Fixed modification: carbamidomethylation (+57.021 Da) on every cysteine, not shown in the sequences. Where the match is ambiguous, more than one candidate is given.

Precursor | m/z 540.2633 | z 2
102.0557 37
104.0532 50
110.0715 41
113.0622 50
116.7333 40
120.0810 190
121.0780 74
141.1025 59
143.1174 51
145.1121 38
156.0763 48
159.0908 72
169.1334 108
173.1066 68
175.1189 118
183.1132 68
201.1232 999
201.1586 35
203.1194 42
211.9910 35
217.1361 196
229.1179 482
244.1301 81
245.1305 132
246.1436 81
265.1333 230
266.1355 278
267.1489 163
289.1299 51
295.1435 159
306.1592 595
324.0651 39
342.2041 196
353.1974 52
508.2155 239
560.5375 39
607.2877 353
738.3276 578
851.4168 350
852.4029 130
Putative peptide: DIIMVSDMR (99%)
Modifications: none
Error: -2.8 ppm
Share of listed intensity explained: 68%
Bond coverage: 6 of 8
Precursor neutral mass: 1078.512 Da
Peak labels: 104.05 -> immonium M | 175.12 -> y1 | 201.12 -> a2 | 217.14 -> int. IM-CO | 229.12 -> b2 | 245.13 -> int. IM | 289.13 -> y2-NH3 | 295.14 -> y5-H2O^2 | 306.16 -> y2 | 342.20 -> b3 | 508.22 -> y4 | 607.29 -> y5 | 738.33 -> y6 | 851.42 -> y7

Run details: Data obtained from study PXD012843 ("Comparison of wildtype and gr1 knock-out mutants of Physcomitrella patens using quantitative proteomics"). The biological material was derived from Physcomitrium patens. Digestion of the proteins employed trypsin. Instrument used: Q Exactive. Fragmentation used: HCD.